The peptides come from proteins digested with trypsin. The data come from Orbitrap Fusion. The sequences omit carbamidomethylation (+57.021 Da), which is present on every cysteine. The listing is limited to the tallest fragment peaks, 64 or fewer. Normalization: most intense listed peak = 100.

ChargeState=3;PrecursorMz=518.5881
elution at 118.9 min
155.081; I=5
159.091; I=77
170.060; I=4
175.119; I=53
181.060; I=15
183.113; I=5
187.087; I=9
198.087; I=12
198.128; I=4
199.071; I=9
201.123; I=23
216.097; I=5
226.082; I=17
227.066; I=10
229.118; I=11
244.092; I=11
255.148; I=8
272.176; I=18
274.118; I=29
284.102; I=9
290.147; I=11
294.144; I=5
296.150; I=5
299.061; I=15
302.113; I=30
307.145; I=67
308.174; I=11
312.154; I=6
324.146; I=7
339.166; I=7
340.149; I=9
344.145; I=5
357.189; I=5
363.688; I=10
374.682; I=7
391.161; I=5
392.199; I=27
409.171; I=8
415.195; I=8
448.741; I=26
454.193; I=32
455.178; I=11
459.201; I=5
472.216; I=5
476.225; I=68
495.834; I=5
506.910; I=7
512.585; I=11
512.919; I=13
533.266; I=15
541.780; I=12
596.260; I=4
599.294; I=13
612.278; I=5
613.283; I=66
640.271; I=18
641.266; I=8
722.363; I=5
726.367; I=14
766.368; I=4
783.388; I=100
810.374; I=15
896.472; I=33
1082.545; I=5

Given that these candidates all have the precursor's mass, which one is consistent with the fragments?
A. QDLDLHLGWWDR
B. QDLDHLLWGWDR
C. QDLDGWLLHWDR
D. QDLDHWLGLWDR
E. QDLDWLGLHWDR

E, QDLDWLGLHWDR.

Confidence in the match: confident
Fragment matches:
m/z 159.091: immonium W
m/z 175.119: y1+
m/z 201.123: internal DL-CO
m/z 216.097: a2+
m/z 226.082: b2-H2O+
m/z 227.066: b2-NH3+
m/z 229.118: internal DL
m/z 244.092: b2+
m/z 274.118: internal DW-CO
m/z 290.147: y2+
m/z 296.150: internal HW-CO
m/z 302.113: internal DW
m/z 307.145: y4++
m/z 308.174: internal GLH
m/z 324.146: internal HW
m/z 339.166: b3-H2O+
m/z 340.149: b3-NH3+
m/z 344.145: internal DLD
m/z 357.189: internal WLG
m/z 363.688: y5++
m/z 392.199: y6++
m/z 415.195: internal LDW
m/z 448.741: y7++
m/z 454.193: b4-H2O+
m/z 455.178: b4-NH3+
m/z 459.201: y3-NH3+
m/z 472.216: internal DWLG
m/z 476.225: y3+
m/z 512.585: parent-H2O+++
m/z 512.919: parent-H2O+++ M+1
m/z 533.266: y8-NH3++
m/z 541.780: y8++
m/z 596.260: y4-NH3+
m/z 599.294: y9++
m/z 613.283: y4+
m/z 640.271: b5-H2O+
m/z 726.367: y5+
m/z 766.368: y6-NH3+
m/z 783.388: y6+
m/z 810.374: b7-H2O+
m/z 896.472: y7+
m/z 1082.545: y8+